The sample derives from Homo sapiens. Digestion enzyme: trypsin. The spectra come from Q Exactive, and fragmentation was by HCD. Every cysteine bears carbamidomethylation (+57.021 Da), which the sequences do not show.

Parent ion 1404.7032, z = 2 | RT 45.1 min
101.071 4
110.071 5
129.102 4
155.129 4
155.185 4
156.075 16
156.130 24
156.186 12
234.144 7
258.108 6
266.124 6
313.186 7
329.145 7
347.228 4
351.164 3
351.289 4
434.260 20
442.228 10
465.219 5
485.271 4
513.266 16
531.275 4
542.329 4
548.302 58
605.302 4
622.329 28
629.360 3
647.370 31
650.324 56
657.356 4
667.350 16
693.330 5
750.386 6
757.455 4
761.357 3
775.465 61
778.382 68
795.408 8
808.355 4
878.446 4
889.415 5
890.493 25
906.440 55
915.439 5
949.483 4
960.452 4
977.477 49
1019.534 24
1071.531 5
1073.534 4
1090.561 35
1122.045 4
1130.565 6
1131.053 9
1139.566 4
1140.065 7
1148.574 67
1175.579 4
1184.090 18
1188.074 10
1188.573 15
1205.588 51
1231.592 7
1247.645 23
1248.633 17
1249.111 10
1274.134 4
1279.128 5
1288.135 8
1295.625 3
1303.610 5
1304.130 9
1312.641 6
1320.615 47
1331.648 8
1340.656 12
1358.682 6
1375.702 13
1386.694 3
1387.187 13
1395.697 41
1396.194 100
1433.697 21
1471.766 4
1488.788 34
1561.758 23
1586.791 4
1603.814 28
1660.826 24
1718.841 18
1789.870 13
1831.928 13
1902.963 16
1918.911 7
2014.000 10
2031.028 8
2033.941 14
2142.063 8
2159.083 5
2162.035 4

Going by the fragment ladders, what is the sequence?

From precursor m/z 1404.7032 and charge 2+, the neutral mass comes to 2807.392 Da.

y series, C-terminal residue first, counted from water plus a proton (19.018):
y2 234.144: +215.126 = a gap (could be K + S, in either order)
y3 347.228: +113.084 = L/I
y4 434.260: +87.032 = S
y5 548.302: +114.042 = N
y6 647.370: +99.068 = V
y7 775.465: +128.095 = K
y8 890.493: +115.028 = D
y9 1019.534: +129.041 = E
y10 1148.574: +129.040 = E
y11 1247.645: +99.071 = V
y12 1375.702: +128.057 = Q
y13 1488.788: +113.086 = L/I
y14 1603.814: +115.026 = D
y15 1718.841: +115.027 = D
y16 1831.928: +113.087 = L/I
y17 1902.963: +71.035 = A
y18 2031.028: +128.065 = Q
y19 2159.083: +128.055 = Q
What remains between the final y ion and the whole peptide (MH+)? 649.32 = residues not identified by this step

b series, N-terminal residue first, counted from a proton (1.007):
b? 313.186: +312.179 = residues not identified by this step
b? 442.228: +129.042 = E
b? 513.266: +71.038 = A
b? 650.324: +137.058 = H
b? 778.382: +128.058 = Q
b? 906.440: +128.058 = Q
b? 977.477: +71.037 = A
b? 1090.561: +113.084 = L/I
b? 1205.588: +115.027 = D
b? 1320.615: +115.027 = D
b? 1433.697: +113.082 = L/I
b? 1561.758: +128.061 = Q
b? 1660.826: +99.068 = V
b? 1789.870: +129.044 = E
b? 1918.911: +129.041 = E
b? 2033.941: +115.030 = D
b? 2162.035: +128.094 = K

So far the sequence reads [gap 312.179]EAHQQALDDLQVEEDKVNSL[gap 215.126], with masses in place of the unread parts. L stands for leucine or isoleucine, which have the same mass.

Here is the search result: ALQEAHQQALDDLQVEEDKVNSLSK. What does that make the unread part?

312.179 Da is ALQ, whose residues add up to 312.180.
215.126 Da is SK, whose residues add up to 215.127.
Peptide mass: 2807.394 Da (calculated).

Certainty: 99%
Annotation:
ion	m/z
imm Q	101.071
imm H	110.071
y1-H2O	129.102
y2	234.144
int(QE)	258.108
int(HQ)	266.124
b3	313.186
int(QEA)	329.145
y3	347.228
y4	434.260
b4	442.228
int(AHQQ)	465.219
a5	485.271
b5	513.266
y5-NH3	531.275
y5	548.302
a6	622.329
y6-H2O	629.360
y6	647.370
b6	650.324
a7	750.386
y7-H2O	757.455
b7-NH3	761.357
y7	775.465
b7	778.382
a8	878.446
b8-NH3	889.415
y8	890.493
b8	906.440
a9	949.483
b9-NH3	960.452
b9	977.477
y9	1019.534
y19-NH3^2	1071.531
b10-NH3	1073.534
b10	1090.561
b20-H2O^2	1122.045
y10-H2O	1130.565
b20^2	1131.053
y20-H2O^2	1139.566
y20-NH3^2	1140.065
y10	1148.574
y21-NH3^2	1175.579
y21^2	1184.090
b21^2	1188.074
b21^2 isotope	1188.573
b11	1205.588
b22^2	1231.592
y11	1247.645
b23-H2O^2	1279.128
b23^2	1288.135
y23-NH3^2	1304.130
y23^2	1312.641
b12	1320.615
b24^2	1331.648
y12-NH3	1358.682
y12	1375.702
precursor-H2O^2	1395.697
precursor-NH3^2	1396.194
b13	1433.697
y13-NH3	1471.766
y13	1488.788
b14	1561.758
y14-NH3	1586.791
y14	1603.814
b15	1660.826
y15	1718.841
b16	1789.870
y16	1831.928
y17	1902.963
b17	1918.911
y18-NH3	2014.000
y18	2031.028
b18	2033.941
y19-NH3	2142.063
y19	2159.083
b19	2162.035